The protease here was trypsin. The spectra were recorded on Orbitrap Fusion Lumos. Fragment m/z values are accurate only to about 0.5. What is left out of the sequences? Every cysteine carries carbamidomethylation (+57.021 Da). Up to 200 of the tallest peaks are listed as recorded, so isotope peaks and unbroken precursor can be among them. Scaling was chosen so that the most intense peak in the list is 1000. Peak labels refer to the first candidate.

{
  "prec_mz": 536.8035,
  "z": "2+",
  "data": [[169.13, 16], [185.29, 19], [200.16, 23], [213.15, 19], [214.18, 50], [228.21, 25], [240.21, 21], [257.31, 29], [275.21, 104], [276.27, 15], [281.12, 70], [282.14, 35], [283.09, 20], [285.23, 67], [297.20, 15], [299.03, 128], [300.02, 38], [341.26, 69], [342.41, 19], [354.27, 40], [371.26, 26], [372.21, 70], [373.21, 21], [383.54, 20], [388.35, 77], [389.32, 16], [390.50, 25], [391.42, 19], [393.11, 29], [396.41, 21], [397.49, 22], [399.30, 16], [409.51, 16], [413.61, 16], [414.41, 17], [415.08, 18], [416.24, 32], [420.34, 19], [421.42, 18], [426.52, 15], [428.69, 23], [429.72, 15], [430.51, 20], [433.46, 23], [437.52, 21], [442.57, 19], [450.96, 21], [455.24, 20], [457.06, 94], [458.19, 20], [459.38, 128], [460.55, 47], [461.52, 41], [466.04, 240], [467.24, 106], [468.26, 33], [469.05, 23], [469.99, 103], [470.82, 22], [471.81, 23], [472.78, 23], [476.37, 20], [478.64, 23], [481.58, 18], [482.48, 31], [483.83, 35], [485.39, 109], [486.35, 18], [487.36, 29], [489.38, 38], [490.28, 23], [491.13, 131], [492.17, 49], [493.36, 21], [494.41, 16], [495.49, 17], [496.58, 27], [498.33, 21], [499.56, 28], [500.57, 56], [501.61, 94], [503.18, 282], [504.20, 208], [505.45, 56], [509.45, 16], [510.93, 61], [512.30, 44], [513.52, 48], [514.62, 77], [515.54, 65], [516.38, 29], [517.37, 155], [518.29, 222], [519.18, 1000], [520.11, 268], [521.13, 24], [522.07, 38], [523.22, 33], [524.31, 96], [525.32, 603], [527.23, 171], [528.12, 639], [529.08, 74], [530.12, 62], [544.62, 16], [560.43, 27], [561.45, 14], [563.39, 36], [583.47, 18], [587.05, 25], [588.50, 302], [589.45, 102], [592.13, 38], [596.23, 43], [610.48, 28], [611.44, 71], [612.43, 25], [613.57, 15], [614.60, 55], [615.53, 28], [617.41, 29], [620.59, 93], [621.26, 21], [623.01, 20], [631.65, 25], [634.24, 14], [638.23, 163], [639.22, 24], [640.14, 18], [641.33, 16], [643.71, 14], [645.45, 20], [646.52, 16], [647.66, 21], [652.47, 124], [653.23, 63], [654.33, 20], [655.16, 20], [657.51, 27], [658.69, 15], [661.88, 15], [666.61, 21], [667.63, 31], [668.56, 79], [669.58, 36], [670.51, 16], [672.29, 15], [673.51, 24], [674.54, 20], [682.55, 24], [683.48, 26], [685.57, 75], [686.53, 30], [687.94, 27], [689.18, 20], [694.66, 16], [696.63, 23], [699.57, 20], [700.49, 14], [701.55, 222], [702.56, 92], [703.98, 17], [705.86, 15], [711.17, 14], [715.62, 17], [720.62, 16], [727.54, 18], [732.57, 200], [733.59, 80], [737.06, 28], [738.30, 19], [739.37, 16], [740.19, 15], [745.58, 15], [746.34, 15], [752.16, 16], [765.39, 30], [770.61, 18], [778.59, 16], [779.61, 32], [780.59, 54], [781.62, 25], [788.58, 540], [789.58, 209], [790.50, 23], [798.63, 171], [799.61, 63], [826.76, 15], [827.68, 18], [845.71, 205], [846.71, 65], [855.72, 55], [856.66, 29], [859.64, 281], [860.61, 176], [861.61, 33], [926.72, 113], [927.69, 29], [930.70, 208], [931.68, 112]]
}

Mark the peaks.
* 214.18 = b3+
* 275.21 = y3+
* 285.23 = b4+
* 354.27 = b5-H2O+
* 388.35 = y4+
* 389.32 = y4+ 13C
* 459.38 = y5+
* 460.55 = y5+ 13C
* 466.04 = y10++
* 485.39 = b6+
* 486.35 = b6+ 13C
* 501.61 = y11++
* 528.12 = parent-H2O++
* 588.50 = y6+
* 589.45 = y6+ 13C
* 685.57 = b8+
* 686.53 = b8+ 13C
* 701.55 = y7+
* 702.56 = y7+ 13C
* 780.59 = b9-H2O+
* 781.62 = b9-H2O+ 13C
* 788.58 = y8+
* 789.58 = y8+ 13C
* 798.63 = b9+
* 799.61 = b9+ 13C
* 859.64 = y9+
* 860.61 = y9+ 13C
* 926.72 = b11+
* 927.69 = b11+ 13C
* 930.70 = y10+
* 931.68 = y10+ 13C

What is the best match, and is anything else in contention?
1) AAAASLEALGAK (very high, 99%)

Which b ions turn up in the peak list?
b3, b4, b6, b8, b9 and b11.